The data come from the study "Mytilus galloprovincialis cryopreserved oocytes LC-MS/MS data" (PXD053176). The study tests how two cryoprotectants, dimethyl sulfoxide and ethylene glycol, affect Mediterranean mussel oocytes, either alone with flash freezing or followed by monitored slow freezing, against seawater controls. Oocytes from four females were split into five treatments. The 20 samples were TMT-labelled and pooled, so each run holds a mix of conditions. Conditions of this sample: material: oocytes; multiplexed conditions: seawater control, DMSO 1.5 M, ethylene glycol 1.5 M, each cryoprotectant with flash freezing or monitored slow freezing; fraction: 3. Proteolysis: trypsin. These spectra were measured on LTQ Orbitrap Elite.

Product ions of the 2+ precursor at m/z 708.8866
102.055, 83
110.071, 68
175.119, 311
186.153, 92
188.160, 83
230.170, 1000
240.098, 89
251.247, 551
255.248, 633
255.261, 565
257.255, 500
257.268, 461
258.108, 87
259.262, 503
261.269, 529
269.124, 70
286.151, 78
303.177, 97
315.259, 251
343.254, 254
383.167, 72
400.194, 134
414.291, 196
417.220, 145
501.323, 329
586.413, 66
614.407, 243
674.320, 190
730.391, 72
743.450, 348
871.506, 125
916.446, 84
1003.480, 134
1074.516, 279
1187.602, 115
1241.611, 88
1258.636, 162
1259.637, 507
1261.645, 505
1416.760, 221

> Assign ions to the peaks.
102.055	immonium E
175.119	y1
230.170	tag ion
286.151	y2-NH3
303.177	y2
315.259	a1
343.254	b1
400.194	y3-NH3
414.291	b2
417.220	y3
501.323	b3
586.413	a4
614.407	b4
674.320	y5
743.450	b5
871.506	b6
916.446	y7
1003.480	y8
1074.516	y9
1416.760	precursor

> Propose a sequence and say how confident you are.
[TMT6plex]-LASLEQENQR
Estimated probability: 0.99

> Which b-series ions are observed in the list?
b1, b2, b3, b4, b5 and b6.

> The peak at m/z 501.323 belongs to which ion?
m/z 501.323, ion b3, the first 3 residues (LAS), charge 1+.

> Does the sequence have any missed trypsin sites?
None.

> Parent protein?
E3 ubiquitin-protein ligase (MGAL_10B086046, A0A8B6BQ36), residues 178 to 187; the same sequence is also encoded elsewhere (other genes: 1).